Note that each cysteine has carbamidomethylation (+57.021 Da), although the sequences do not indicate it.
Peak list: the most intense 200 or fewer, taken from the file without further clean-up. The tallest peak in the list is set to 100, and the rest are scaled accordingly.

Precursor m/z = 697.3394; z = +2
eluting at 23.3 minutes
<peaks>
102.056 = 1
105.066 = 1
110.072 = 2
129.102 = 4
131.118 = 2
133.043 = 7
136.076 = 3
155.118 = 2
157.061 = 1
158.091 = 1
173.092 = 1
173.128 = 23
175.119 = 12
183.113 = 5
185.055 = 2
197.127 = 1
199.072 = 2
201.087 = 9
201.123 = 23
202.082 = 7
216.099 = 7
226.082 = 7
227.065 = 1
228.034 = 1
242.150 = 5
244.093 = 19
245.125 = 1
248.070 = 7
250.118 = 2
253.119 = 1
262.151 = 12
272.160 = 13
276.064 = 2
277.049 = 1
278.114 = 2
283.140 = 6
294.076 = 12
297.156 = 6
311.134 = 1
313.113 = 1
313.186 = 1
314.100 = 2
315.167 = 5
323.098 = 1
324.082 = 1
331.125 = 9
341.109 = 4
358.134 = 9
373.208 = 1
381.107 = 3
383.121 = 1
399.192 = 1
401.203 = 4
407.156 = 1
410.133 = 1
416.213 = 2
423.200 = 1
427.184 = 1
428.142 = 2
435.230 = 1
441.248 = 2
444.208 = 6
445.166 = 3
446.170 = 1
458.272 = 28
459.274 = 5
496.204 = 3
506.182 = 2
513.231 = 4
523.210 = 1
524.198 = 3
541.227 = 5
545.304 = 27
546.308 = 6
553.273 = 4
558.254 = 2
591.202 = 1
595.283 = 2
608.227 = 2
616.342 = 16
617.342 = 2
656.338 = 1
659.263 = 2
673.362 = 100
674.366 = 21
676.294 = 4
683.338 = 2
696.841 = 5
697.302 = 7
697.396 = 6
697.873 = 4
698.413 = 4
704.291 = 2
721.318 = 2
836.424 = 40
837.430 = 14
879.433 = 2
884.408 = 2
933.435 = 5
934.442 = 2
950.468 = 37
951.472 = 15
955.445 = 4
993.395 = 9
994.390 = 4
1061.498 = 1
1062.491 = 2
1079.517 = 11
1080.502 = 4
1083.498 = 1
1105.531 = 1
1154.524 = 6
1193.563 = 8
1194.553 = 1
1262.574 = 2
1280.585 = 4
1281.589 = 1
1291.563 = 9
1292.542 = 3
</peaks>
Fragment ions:
- imm E, 102.056
- imm Y, 136.076
- y1-NH3, 158.091
- a2, 173.128
- y1, 175.119
- b2-H2O, 183.113
- internal PV, 197.127
- b2, 201.123
- internal SN, 202.082
- internal GAS, 216.099
- internal NE-H2O, 226.082
- internal NE, 244.093
- y2-NH3, 245.125
- internal NY-CO, 250.118
- y2, 262.151
- internal NY, 278.114
- b3-H2O, 297.156
- internal SNE-H2O, 313.113
- b3, 315.167
- internal SNE, 331.125
- internal NEN, 358.134
- internal ENY, 407.156
- a4, 416.213
- b4-NH3, 427.184
- y4-NH3, 441.248
- b4, 444.208
- internal SNEN, 445.166
- internal SNEN isotope, 446.170
- y4, 458.272
- y4 isotope, 459.274
- b5-NH3, 541.227
- y5, 545.304
- y5 isotope, 546.308
- b5, 558.254
- y6, 616.342
- y6 isotope, 617.342
- y7-NH3, 656.338
- y7, 673.362
- y7 isotope, 674.366
- b6-NH3, 704.291
- b6, 721.318
- y8, 836.424
- y8 isotope, 837.430
- y9-NH3, 933.435
- y9-NH3 isotope, 934.442
- y9, 950.468
- y9 isotope, 951.472
- y10-H2O, 1061.498
- y10-NH3, 1062.491
- y10, 1079.517
- y11, 1193.563
- y12-H2O, 1262.574
- y12, 1280.585
- y12 isotope, 1281.589
Rank 1: LSNENYGASPVSR
Confidence in the match: firm
Lower-ranked matches: none close
Precursor mass error: +0.6 ppm
Bond coverage: 11 of 12
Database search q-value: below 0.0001
Protein: SsnA protein (ssnA, Q1CYT7)
Protein's organism: Myxococcus xanthus
Measured neutral mass: 1392.664 Da
Order not shown by the fragments: P10-V11

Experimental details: Sample source (organism): Myxococcus xanthus DK 1622. Sample conditions: strain: DK1622 derivative. Protein cleavage by trypsin. Acquired on Q Exactive.